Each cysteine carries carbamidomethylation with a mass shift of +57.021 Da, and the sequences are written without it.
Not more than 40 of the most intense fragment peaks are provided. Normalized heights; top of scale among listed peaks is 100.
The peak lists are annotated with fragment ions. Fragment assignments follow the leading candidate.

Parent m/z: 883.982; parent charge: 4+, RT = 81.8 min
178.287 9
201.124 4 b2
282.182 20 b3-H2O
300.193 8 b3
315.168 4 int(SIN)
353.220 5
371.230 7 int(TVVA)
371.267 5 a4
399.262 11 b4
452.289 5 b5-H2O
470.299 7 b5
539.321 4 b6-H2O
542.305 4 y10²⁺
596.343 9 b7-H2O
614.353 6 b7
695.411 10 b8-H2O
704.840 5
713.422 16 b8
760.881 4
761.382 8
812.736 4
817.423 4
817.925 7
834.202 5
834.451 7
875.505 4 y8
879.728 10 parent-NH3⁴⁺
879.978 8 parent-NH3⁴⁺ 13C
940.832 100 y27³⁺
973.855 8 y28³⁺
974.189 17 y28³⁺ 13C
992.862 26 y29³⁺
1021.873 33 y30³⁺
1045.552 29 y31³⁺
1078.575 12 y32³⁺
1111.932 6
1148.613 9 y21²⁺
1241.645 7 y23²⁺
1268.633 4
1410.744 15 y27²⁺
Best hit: VTVVASGVPAGLGEPVFDRLDADIAHALMSINAVK (90%)
Modified residues: none; Intensity explained: 85%; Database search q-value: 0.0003; Source protein: Chorismate synthase (aroC, P63610); Species: Escherichia coli

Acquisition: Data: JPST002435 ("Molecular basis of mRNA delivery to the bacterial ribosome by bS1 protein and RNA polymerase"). The origin of the sample is Escherichia coli. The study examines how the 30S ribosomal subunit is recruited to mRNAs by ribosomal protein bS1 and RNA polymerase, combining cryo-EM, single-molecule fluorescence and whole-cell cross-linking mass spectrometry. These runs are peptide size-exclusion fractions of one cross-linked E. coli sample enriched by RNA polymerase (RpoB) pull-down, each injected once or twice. Recorded for this sample: fraction: peptide SEC fraction 5. Peptides were generated by digestion with trypsin. Spectra were acquired by HCD fragmentation; the instrument was Orbitrap Fusion Lumos.